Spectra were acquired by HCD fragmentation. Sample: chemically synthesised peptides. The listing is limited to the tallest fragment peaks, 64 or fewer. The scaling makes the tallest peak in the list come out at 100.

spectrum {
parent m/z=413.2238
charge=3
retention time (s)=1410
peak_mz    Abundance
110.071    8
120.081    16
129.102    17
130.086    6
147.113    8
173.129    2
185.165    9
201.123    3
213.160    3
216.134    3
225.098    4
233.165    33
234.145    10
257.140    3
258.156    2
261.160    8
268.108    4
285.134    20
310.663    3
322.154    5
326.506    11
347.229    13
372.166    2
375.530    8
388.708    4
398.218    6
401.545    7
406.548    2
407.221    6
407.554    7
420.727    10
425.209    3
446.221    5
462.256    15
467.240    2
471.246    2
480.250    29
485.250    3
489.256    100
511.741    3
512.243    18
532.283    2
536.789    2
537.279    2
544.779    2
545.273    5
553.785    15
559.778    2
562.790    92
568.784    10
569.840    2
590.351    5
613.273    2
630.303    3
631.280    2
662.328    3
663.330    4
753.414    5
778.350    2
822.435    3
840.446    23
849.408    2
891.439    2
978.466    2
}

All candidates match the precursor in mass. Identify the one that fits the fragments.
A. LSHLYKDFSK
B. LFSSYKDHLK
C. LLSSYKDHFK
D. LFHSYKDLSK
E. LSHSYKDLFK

D

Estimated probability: 99%
Identified fragments:
mz,ion
110.071,immonium H
120.081,immonium F
129.102,y1-H2O+
130.086,y1-NH3+
147.113,y1+
173.129,int LS-CO
201.123,int LS
216.134,y2-H2O+
225.098,int HS
233.165,a2+
234.145,y2+
257.140,int FH-CO
261.160,b2+
285.134,int FH
326.506,y8+++
347.229,y3+
372.166,int FHS
375.530,y9+++
388.708,b6++
398.218,b3+
407.221,prec-H2O+++
407.554,prec-H2O+++ isotope
420.727,y7++
446.221,b7++
462.256,y4+
467.240,b4-H2O+
480.250,y8-H2O++
485.250,b4+
489.256,y8++
537.279,b9-H2O++
553.785,y9-H2O++
562.790,y9++
590.351,y5+
630.303,b5-H2O+
753.414,y6+
822.435,y7-H2O+
840.446,y7+
891.439,b7+